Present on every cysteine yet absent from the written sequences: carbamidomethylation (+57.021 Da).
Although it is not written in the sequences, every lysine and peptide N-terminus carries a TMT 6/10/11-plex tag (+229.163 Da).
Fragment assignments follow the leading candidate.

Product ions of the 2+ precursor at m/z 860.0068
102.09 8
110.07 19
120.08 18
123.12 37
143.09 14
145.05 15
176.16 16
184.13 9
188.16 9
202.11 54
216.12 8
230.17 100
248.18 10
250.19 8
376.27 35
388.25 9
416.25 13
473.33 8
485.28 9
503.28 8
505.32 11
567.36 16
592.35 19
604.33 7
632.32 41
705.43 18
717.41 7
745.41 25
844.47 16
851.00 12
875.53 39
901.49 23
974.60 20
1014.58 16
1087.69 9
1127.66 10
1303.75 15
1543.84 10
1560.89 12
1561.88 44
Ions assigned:
376.27,y(1)
505.32,y(2)
592.35,y(3)
705.43,y(4)
875.53,y(6)
974.60,y(7)
1087.69,y(8)
1303.75,y(10)
416.25,b(1)
503.28,b(2)
632.32,b(3)
745.41,b(4)
844.47,b(5)
901.49,b(6)
1014.58,b(7)
1127.66,b(8)
388.25,a(1)
604.33,a(3)
717.41,a(4)
851.00,p-H2O²⁺
230.17,tag ion
Match: WSEIVGILSEK - 0.99
PTMs: only the fixed ones
Calculated mass: 1718.0020 Da
Explained intensity: 58%
Backbone bonds with an ion: 10 of 10
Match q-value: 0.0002
Protein match: FH1/FH2 domain-containing protein 3 (NEMVEDRAFT_v1g212492, A7SHT8)
Organism: Nematostella vectensis
Neutral mass: 1717.999 Da
Order taken from the database: none

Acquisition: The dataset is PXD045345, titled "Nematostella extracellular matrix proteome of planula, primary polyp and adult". The sample is from Nematostella vectensis. Digestion was done with trypsin. Spectra from Q Exactive.